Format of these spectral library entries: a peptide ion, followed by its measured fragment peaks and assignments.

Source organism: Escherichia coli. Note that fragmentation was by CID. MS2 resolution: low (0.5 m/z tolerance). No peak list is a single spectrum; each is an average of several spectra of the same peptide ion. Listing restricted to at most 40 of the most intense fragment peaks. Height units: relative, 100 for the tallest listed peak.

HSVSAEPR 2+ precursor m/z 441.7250
175.10 1 y1
225.10 4 b2
254.20 2 y2-H2O
272.20 25 y2
273.30 4
275.60 3
340.40 2
387.80 2
389.00 4
401.10 4 y3
417.70 1
418.80 5
424.40 9
432.90 100 prec-H2O^2
433.90 20
472.10 3 y4
482.20 3 b5
559.50 5 y5
575.50 1
593.30 10 b6-H2O
594.40 5 b6-H2O iso1
611.30 19 b6
612.30 4 b6 iso1
640.50 3 y6-H2O
658.50 8 y6
659.60 3 y6 iso1
745.60 10 y7
746.50 3 y7 iso1
Match confidence: 0.99

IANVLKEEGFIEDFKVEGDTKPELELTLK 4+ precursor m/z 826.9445
472.00 18 y8^2
586.60 37 y10^2
616.50 10 y16^3
672.70 10 b12^2 or y12^2
704.30 7
781.00 14
781.70 12
786.70 15 y14^2
799.30 8
803.80 11 b14^2 or y21^3
808.30 9
809.40 6
883.80 6
889.80 8 y23^3
917.10 6 b16^2
918.30 7
924.50 15 y8-H2O or y16^2
932.40 26 y24^3
933.20 7
942.50 96 y8
943.50 39 y8 iso1
944.50 13
970.30 24
981.80 15 y17^2 or b17^2
982.80 7
1002.90 10 y26^3
1033.20 7
1041.10 10 y27^3
1041.80 7
1046.50 8 y18^2
1047.30 9
1059.20 7
1067.80 100 b19^2
1068.70 36
1101.40 10 b10
1102.60 11 y19^2
1118.20 9 b20^2
1181.90 7
1182.50 11 b21^2
1183.30 11
Match confidence: 0.99